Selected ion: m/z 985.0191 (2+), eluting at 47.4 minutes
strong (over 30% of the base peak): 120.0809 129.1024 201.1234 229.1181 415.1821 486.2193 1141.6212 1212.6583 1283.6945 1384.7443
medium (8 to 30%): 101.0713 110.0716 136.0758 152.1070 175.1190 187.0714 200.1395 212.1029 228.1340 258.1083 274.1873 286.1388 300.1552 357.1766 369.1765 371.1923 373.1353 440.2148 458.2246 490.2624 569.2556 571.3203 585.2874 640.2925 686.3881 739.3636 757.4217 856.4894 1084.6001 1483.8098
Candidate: DIADAVTAAGVEVAK[+68.0262]SEVR 0.99
Mods: crotonylation on K15; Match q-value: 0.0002; Source protein: Large ribosomal subunit protein bL9 (rplI, P0A7R3); Order not fixed by the main ion series: D1-I2, V11-E12, S16-E17
Peaks accounted for:
y10	1141.6212
y13	1384.7443
y11	1212.6583
b5	486.2193
a2	201.1234
y12	1283.6945
b2	229.1181
b4	415.1821
y6	757.4217
y4	490.2624
y2	274.1873
y1	175.1190
y7	856.4894
b3	300.1552
a5	458.2246
int ADA	258.1083
y9	1084.6001
y5	686.3881
y10²⁺	571.3203
int ADAV	357.1766
b6	585.2874
y14	1483.8098
int DAV	286.1388
int AD	187.0714
int IADA	371.1923
int AGV	228.1340
b8-H2O	739.3636

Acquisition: The sample material stems from Escherichia coli. Sample conditions: material: whole-cell protein; genotype: wild type; extract: crotonyl-lysine peptide enrichment. Protein digestion was performed with trypsin. Acquisition: HCD on Q Exactive.